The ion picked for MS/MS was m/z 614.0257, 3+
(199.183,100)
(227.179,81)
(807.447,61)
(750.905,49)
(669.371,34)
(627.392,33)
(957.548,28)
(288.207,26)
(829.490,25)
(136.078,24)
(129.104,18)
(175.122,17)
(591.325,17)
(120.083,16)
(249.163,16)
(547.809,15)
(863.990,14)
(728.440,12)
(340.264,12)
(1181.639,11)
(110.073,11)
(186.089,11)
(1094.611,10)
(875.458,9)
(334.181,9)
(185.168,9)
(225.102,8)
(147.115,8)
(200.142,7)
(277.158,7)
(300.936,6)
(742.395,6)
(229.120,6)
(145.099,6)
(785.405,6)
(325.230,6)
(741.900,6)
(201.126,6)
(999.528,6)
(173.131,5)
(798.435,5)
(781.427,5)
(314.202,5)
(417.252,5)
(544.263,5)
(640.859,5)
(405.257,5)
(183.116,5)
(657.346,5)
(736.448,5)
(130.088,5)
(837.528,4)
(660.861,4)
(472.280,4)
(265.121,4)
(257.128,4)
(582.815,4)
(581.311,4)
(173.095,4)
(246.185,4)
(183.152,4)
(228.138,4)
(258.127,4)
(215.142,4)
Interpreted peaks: y1 at 175.122; y2 at 288.207; y3 at 417.252; y5 at 627.392; y5^2 at 314.202; y6 at 728.440; y7 at 829.490; y8 at 957.548; y9 at 1094.611; y9^2 at 547.809; y10 at 1181.639; y10^2 at 591.325; y11^2 at 640.859; y12^2 at 669.371; y13^2 at 750.905; y14^2 at 807.447; y15^2 at 863.990; b2 at 227.179; b3 at 340.264; y10-NH3^2 at 582.815; y12-NH3^2 at 660.861; y13-H2O^2 at 741.900; y13-NH3^2 at 742.395; y14-H2O^2 at 798.435; a2 at 199.183; internal SH at 225.102; internal LY-CO at 249.163; internal LY at 277.158; internal LYG at 334.181; Imm-H at 110.073; Imm-Y at 136.078
Best match: ILLYGVSHQTTPIEIR 0.99
Elemental formula: C84H138N22O24 | Calculated monoisotopic mass: 1839.0254 Da | Share of listed intensity explained: 77% | Backbone bonds with an ion: 14 of 15 | Neutral mass: 1839.055 Da

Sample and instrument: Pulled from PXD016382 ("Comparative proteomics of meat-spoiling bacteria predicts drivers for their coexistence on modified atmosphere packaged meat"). Experimental condition: material: bacterial cells; medium: meat simulation medium; time: exponential growth phase. Digest: trypsin. Data were collected with HCD fragmentation on Q Exactive HF-X.